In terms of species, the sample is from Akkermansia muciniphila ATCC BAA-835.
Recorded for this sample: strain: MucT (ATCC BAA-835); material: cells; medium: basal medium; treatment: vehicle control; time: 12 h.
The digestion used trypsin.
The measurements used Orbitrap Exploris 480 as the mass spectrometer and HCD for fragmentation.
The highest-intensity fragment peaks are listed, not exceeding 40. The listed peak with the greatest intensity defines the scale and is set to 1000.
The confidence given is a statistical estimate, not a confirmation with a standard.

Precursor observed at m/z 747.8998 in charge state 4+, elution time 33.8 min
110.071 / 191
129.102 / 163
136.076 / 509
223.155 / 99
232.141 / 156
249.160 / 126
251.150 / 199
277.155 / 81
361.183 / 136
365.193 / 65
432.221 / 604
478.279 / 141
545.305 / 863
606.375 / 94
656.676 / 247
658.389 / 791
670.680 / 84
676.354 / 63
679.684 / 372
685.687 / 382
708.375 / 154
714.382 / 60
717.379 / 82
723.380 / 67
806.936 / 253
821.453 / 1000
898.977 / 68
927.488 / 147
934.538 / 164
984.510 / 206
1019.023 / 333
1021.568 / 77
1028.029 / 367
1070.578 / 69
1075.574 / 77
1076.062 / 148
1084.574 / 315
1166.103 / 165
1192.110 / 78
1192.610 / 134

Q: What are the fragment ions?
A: 232.141 = y2 +GR, 361.183 = y3 +E, 432.221 = y4 +A, 545.305 = y5 +L, 658.389 = y6 +L, 821.453 = y7 +Y, 934.538 = y8 +L, 1021.568 = y9 +S, 1192.110 = y21 2+, 251.150 = b2 +HL, 365.193 = b3 +N, 478.279 = b4 +I, 606.375 = b5 +K, 806.936 = b13 2+, 898.977 = b15 2+ +PS, 927.488 = b16 2+ +G, 984.510 = b17 2+ +N, 656.676 = b17 3+, 1028.029 = b18 2+ +S, 685.687 = b18 3+, 1084.574 = b19 2+ +L, 723.380 = b19 3+, 1166.103 = b20 2+ +Y, 1019.023 = b18-H2O 2+, 1076.062 = b19-NH3 2+, 223.155 = a2, 249.160 = internal-LY-CO, 277.155 = internal-LY, 110.071 = imm H, 136.076 = imm Y, 1192.610 = y21 2+ isotope

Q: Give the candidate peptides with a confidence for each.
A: HLNIKPQVDRYTFPSGNSLYLLAEGR
Match probability: 99%

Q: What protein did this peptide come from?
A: Adenosylhomocysteinase (ahcY, B2UR10), residues 357 to 382.

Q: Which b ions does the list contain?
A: b2, b3, b4, b5, b13, b15, b16, b17, b18, b19 and b20.

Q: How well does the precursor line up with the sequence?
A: m/z (calc) = 747.8977; error = +2.8 ppm.

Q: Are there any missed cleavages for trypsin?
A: 1 altogether: after R10.